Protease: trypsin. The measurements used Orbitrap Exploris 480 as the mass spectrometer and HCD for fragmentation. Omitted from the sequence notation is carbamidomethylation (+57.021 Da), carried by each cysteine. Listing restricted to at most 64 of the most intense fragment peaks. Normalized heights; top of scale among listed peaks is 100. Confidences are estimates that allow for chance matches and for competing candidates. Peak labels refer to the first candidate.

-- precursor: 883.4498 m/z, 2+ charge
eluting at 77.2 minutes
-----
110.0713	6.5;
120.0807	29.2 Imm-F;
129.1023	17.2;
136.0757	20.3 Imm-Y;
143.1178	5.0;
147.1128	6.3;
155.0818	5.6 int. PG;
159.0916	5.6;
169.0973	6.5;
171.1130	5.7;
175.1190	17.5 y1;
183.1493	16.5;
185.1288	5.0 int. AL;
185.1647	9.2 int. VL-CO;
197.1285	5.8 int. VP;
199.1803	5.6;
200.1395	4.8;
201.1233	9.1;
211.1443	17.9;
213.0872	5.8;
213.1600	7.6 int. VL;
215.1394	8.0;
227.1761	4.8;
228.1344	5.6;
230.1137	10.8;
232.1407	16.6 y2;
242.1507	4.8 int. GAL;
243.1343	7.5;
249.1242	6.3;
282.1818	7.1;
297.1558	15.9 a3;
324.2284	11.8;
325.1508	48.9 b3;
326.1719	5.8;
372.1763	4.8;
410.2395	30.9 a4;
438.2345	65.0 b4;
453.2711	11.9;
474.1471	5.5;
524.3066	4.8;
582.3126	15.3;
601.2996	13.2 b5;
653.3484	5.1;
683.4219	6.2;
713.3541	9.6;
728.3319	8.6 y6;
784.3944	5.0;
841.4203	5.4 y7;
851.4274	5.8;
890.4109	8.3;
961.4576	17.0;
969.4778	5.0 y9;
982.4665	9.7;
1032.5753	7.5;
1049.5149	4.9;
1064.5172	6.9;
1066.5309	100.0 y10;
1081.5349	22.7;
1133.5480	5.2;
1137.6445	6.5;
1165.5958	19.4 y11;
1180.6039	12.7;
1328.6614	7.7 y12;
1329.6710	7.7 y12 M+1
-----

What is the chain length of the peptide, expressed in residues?
16 residues long.

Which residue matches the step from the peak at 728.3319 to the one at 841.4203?
gap=113.0884; residue=leucine or isoleucine (L/I); residue mass=113.0841

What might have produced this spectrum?
[Gln->pyro-Glu]-QNVLYVPGALFYADGR [almost certain]